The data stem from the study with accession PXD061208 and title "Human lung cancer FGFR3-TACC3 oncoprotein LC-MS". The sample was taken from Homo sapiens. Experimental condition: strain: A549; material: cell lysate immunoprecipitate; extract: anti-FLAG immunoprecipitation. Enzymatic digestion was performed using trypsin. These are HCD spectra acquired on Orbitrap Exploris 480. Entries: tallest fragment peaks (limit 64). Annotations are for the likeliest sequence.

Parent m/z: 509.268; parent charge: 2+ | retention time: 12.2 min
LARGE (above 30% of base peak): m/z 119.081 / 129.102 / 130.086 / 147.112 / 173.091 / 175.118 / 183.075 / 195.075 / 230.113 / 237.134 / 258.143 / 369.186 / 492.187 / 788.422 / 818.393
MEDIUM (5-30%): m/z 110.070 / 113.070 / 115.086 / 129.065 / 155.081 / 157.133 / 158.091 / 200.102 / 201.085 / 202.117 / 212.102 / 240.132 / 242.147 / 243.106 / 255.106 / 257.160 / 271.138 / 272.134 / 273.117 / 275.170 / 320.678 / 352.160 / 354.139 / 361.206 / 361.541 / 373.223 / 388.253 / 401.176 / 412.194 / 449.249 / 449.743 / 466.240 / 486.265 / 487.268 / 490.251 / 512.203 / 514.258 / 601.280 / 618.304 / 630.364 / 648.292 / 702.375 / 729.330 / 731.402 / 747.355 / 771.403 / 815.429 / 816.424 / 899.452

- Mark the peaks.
  129.102 y1-H2O | 130.086 y1-NH3 | 147.112 y1 | 202.117 a2 | 212.102 b2-H2O | 230.113 b2 | 255.106 int(GTN-H2O) | 257.160 y2-H2O | 258.143 y2-NH3 | 273.117 int(GTN) | 275.170 y2 | 388.253 y3 | 401.176 int(QGTN) | 449.743 y8-H2O^2 | 731.402 y6 | 771.403 y7-NH3 | 788.422 y7 | 899.452 y8-NH3

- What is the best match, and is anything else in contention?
  * TQGTNQIQK, confident, 99%